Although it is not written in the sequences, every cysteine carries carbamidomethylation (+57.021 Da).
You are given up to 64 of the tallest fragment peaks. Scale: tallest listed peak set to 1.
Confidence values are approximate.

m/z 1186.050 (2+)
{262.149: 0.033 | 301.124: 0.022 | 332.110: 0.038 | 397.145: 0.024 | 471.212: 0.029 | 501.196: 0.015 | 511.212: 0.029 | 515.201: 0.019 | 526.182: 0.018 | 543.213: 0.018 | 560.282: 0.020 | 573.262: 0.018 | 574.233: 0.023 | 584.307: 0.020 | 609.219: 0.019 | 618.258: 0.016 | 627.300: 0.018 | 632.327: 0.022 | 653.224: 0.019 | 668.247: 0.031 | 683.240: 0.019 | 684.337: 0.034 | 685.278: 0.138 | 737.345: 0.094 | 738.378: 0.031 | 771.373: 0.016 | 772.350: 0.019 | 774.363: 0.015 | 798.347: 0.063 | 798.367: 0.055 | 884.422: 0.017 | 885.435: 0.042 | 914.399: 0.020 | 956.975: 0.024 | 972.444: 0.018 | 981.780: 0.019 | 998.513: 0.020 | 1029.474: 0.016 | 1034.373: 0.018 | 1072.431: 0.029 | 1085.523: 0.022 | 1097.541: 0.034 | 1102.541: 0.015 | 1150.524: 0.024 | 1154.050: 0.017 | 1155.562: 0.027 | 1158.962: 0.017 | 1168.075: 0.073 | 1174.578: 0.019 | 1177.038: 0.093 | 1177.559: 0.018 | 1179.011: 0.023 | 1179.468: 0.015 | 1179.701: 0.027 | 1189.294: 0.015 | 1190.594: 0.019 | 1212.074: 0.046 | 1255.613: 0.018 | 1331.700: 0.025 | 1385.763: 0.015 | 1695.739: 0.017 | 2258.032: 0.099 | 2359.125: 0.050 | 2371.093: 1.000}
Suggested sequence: NPSDEAAIDVM[Oxidation]NTLFGGDFVSR (high)
Theoretical neutral mass: 2370.0798 Da; Bond coverage: 6 of 21; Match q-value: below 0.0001; Protein: M16 family peptidase (CCNA_02661, A0A0H3CB39); Protein positions: 751-772; Taxon: Caulobacter vibrioides; Precursor neutral mass: 2370.085 Da; Order taken from the database: N1-E5, D9-L14, G16-V20, S21-R22
Assignments: [(262.149, "y2"), (526.182, "b5-NH3"), (543.213, "b5"), (668.247, "b7-NH3"), (685.278, "b7"), (737.345, "y7"), (798.367, "b8"), (884.422, "y8"), (1154.050, "precursor-CH4SO²⁺"), (1177.038, "precursor-H2O²⁺"), (2371.093, "precursor")]

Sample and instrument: Sampled organism(s): Caulobacter vibrioides NA1000. Conditions of this sample: strain: NA1000; material: whole cells. The proteins underwent trypsin digestion. Instrument of acquisition: timsTOF Pro.